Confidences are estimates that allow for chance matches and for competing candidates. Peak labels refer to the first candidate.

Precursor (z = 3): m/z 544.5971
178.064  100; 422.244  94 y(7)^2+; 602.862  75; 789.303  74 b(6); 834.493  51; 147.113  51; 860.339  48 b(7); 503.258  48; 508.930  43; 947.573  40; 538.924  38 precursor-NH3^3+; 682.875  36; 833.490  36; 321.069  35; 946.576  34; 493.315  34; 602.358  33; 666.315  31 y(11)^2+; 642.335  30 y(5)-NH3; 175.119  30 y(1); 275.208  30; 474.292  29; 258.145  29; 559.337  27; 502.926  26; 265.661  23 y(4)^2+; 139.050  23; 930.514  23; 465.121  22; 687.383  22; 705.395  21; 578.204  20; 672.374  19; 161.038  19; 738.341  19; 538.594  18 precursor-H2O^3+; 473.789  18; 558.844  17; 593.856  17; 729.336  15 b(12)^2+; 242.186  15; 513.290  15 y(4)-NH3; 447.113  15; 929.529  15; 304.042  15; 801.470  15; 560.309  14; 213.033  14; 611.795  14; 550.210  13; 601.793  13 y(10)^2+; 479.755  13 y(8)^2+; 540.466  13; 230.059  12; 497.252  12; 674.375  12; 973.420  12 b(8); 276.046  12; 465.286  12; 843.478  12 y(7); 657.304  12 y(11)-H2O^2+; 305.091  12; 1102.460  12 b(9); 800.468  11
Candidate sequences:
#1 (cam)-SREDEDALEQARR 25%
#2 SRE(cam)DEDALEQARR 20%
#3 none of these 55%
Too few site-determining ions to place the modification firmly.

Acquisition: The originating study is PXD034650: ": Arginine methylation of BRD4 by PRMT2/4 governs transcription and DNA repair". Species of origin: Homo sapiens. Sample conditions: strain: HEK293T; material: Myc-BRD4 immunoprecipitate gel band; genotype: overexpression of Myc-BRD4. The protein sample was treated with trypsin for digestion. Measured on Orbitrap Fusion Lumos (HCD).